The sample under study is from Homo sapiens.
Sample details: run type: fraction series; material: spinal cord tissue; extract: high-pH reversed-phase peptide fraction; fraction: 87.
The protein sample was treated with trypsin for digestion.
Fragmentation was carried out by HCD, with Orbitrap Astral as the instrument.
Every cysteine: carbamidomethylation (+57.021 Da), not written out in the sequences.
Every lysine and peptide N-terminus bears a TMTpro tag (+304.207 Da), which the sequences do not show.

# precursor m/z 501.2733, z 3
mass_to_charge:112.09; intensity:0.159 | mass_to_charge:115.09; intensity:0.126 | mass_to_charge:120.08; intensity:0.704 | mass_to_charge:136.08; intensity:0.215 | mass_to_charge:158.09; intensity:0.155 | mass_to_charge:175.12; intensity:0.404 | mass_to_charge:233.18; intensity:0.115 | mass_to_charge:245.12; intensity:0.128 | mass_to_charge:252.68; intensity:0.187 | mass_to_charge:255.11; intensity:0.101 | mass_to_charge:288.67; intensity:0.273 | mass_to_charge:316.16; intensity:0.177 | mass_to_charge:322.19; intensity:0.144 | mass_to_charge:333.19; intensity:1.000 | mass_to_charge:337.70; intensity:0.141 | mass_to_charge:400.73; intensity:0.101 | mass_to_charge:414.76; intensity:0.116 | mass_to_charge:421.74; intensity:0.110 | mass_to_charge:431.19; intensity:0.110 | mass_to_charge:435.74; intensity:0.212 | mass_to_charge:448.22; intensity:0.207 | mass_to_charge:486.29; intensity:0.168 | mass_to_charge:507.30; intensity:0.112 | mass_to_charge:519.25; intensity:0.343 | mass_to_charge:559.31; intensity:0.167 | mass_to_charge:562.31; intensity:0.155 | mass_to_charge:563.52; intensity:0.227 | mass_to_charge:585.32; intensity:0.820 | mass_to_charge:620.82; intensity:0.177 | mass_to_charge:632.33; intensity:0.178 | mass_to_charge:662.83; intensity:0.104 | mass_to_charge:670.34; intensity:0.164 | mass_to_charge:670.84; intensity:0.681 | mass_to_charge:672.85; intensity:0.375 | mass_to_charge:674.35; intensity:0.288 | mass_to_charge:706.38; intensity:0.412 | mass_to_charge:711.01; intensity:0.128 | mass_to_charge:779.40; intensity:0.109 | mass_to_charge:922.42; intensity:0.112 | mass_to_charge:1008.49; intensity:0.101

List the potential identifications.
RDFFLAN[Deamidated]ASR, confident

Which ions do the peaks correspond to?
y1 +R = 175.12; y3 +AS = 333.19; y4 +N[Deamidated] = 448.22; y5 +A = 519.25; y6 +L = 632.33; y7 +F = 779.40; b2(2+) +RD = 288.67; b4(2+) +FF = 435.74; b7(2+) +LAN[Deamidated] = 585.32; y1-NH3 = 158.09; y2-NH3 = 245.12; y3-NH3 = 316.16; y4-NH3 = 431.19; b2-NH3 = 559.31; b3-NH3 = 706.38; immonium R-NH3 = 112.09; immonium F = 120.08

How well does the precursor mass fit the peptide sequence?
Theoretical m/z = 501.2743, thus error = -1.9 ppm.

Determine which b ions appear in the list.
b2, b4 and b7.

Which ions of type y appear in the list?
y1, y3, y4, y5, y6 and y7.